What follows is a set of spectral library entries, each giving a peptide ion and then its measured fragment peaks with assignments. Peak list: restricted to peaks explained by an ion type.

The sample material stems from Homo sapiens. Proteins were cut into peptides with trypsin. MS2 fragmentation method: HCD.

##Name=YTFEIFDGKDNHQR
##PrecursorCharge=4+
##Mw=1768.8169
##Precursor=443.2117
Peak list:
[136.075,9999] [imm(Y)]
[120.080,9227] [imm(F)]
[221.127,3750] [internal TF-CO]
[427.713,3367] [y7++]
[558.760,3283] [y9++]
[669.303,3265] [y5]
[249.122,2871] [internal TF]
[175.118,2844] [y1]
[485.226,2811] [y8++]
[277.117,2129] [internal FE]
[215.138,2023] [internal EI-CO]
[237.122,1795] [a2]
[854.419,1767] [y7]
[969.447,1595] [y8]
[554.276,1569] [y4]
[303.176,1398] [y2]
[550.250,1117] [y9-NH3++]
[476.221,942] [y8-H2O++]
[1116.513,938] [y9]
[440.234,928] [y3]
[615.304,927] [y10++]
[186.123,863] [internal GK]
[247.106,855] [b2-H2O]
[265.117,794] [b2]
[394.175,724] [b3-H2O]
[243.133,609] [internal EI]
[549.756,583] [y9-H2O++]
[652.276,583] [y5-NH3]
[670.816,568] [y11-H2O++]
[231.112,534] [internal TF-H2O]
[263.102,528] [internal FD]
[399.203,524] [y6++]
[679.820,502] [y11++]
[541.227,477] [b4]
[378.165,471] [internal TFE]
[537.249,446] [y4-NH3]
[419.200,443] [y7-NH3++]
[110.071,415] [imm(H)]
[235.107,405] [internal FD-CO]
[606.787,394] [y10-NH3++]
[158.092,384] [y1-NH3]
[301.149,380] [internal DGK]
[477.213,367] [y8-NH3++ isotope]
[285.478,360] [y7+++]
[476.713,355] [y8-NH3++]
[797.398,299] [y6]
[335.156,297] [y5++]
[112.086,283] [imm(R-NH3)]
END
How sure: firm, 99%